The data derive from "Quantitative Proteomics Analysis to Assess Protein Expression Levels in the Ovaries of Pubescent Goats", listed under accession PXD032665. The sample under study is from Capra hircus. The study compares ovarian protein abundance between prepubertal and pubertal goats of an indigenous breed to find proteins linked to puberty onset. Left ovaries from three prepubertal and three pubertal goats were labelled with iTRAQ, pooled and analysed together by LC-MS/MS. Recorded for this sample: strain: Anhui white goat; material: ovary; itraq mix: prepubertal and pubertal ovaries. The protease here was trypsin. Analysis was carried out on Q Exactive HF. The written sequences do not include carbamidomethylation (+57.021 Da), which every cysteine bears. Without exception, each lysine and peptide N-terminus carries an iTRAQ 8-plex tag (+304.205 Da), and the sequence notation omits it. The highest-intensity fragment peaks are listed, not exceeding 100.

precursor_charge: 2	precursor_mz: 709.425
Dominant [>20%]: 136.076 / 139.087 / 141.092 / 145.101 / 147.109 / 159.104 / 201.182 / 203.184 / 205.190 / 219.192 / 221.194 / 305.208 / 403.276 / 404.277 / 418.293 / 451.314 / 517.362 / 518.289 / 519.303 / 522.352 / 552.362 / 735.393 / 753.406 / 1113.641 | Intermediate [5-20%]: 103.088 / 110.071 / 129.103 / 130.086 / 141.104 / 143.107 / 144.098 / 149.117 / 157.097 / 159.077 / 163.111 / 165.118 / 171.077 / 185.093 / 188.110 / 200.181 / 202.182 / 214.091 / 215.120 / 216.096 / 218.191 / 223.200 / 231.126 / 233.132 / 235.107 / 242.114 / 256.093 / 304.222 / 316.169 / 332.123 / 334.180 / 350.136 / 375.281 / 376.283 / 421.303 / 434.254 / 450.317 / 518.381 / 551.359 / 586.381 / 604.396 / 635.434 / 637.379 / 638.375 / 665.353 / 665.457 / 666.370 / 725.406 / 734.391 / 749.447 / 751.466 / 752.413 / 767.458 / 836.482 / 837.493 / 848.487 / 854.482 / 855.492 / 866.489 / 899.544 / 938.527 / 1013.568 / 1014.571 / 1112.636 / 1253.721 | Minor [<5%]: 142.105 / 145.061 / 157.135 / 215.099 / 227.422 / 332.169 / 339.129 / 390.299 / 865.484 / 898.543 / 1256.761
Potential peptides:
1) VDFSITK | 95%
Modified residues: only the fixed ones | Chemical formula: C51[13C]14H108N14[15N]2O18 | Monoisotopic mass: 1416.8438 Da | Matched intensity: 25% | Bonds covered: 6 of 6
Ion assignments:
451.31 y1 +K
552.36 y2 +T
665.46 y3 +I
899.54 y5 +FS
1014.57 y6 +D
404.28 b1 +V
519.30 b2 +D
666.37 b3 +F
753.41 b4 +S
866.49 b5 +I
735.39 b4-H2O
848.49 b5-H2O
376.28 a1
638.38 a3
725.41 a4
305.21 intact tag